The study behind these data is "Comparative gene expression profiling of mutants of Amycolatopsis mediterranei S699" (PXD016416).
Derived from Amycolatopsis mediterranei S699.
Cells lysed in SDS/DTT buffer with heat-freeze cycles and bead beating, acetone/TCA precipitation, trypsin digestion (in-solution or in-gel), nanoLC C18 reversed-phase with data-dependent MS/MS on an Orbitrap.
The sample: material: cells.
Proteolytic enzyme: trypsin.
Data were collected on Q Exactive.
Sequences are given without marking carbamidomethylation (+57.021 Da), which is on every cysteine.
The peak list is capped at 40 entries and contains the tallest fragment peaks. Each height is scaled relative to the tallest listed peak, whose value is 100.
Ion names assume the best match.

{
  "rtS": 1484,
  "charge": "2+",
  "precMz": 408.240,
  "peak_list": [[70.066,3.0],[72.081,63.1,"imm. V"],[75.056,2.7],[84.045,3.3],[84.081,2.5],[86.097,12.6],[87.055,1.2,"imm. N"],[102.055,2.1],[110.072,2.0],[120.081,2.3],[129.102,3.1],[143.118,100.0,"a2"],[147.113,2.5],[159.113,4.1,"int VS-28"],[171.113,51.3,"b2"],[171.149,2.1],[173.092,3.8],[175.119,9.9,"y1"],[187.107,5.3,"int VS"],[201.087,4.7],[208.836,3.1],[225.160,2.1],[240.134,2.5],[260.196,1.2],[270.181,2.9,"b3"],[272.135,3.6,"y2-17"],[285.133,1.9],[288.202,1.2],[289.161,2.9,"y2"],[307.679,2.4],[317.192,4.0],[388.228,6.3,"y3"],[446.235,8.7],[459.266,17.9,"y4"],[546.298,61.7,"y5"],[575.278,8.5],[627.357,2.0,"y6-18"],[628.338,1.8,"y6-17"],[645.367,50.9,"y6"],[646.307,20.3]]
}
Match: AVVSAVNR
Probability correct: 99%
PTMs: none | Molecular formula: C34H62N12O11 | Share of listed intensity explained: 79% | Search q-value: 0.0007 | Source protein: 2-isopropylmalate synthase (leuA, A0A9R0P722) | Residues: 551-558 | Taxon: Amycolatopsis mediterranei